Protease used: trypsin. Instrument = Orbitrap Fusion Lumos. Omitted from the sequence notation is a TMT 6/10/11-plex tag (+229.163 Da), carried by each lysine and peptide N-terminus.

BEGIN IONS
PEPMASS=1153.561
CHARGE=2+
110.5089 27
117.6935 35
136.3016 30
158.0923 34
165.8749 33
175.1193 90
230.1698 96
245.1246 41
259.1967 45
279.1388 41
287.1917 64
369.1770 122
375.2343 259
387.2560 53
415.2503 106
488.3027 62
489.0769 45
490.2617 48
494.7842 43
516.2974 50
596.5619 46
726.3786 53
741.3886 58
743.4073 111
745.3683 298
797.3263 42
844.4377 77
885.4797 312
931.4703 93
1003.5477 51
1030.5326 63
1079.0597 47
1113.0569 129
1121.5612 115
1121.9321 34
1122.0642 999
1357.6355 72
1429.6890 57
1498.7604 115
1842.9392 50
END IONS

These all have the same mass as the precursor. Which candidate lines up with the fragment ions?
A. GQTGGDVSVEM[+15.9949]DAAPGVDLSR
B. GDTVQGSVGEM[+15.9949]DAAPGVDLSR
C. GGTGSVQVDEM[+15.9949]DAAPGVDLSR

A, which is GQTGGDVSVEM[+15.9949]DAAPGVDLSR. Matched fragment ions of the b and y series: 12 for A, 7 for B and 7 for C.

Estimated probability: 0.99
Annotation: y1 = 175.1193; y3 = 375.2343; y4 = 490.2617; y7 = 743.4073; y9 = 885.4797; b1 = 287.1917; b2 = 415.2503; b3 = 516.2974; b6 = 745.3683; b7 = 844.4377; b8 = 931.4703; b9 = 1030.5326; y1-NH3 = 158.0923; y2-NH3 = 245.1246; y7-NH3 = 726.3786; y13-H2O = 1357.6355; a1 = 259.1967; a2 = 387.2560; a3 = 488.3027; p-CH4SO^2 = 1121.5612; int. PGVD = 369.1770; whole tag = 230.1698